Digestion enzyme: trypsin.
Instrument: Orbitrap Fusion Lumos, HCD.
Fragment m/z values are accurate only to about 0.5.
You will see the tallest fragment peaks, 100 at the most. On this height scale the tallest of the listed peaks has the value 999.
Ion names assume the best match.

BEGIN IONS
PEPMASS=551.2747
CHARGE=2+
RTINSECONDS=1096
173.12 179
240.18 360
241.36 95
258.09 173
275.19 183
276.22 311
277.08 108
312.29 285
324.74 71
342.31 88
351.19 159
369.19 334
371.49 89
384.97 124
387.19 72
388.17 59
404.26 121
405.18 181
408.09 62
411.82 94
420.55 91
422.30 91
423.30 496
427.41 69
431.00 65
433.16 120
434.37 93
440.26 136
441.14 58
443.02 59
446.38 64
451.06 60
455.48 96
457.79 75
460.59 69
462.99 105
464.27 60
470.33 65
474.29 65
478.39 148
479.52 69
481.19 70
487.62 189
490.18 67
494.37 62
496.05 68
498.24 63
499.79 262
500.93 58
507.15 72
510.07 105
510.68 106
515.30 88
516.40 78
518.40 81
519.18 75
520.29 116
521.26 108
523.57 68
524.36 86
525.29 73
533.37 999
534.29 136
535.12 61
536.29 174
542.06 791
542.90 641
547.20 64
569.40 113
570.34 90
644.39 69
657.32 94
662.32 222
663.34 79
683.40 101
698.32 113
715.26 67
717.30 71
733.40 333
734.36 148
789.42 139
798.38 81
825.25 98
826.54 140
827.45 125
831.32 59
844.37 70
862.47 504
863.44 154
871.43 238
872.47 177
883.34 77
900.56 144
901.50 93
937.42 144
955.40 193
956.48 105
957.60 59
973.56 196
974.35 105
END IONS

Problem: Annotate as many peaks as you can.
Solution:
y_2	276.22
y_3	404.26
y_4	533.37
y_5	662.32
y_6	733.40
y_7	862.47
b_2	240.18
b_3	369.19
b_4	440.26
b_5	569.40
b_6	698.32
b_7	826.54
b_8	955.40
y_3-17	387.19
y_4-18	515.30
y_5-18	644.39
y_7-18	844.37
y_8-17	973.56
b_3-18	351.19
b_4-18	422.30
b_8-18	937.42
parent-18^2	542.06
y_4 isotope	534.29
y_5 isotope	663.34
y_6 isotope	734.36
y_7 isotope	863.44
b_8 isotope	956.48

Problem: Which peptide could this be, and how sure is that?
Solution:
#1 (pyro)-QKEAEEKEK | 99%

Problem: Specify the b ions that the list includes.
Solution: b2, b3, b4, b5, b6, b7 and b8.

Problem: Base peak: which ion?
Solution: m/z 533.37 represents y_4, namely the last 4 residues (EKEK), charge 1+.

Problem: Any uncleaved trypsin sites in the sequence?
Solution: Count: 2. Location: after K2 and K7.

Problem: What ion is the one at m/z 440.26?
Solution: The peak at m/z 440.26 is assigned to b_4, which represents the first 4 residues (QKEA), charge 1+.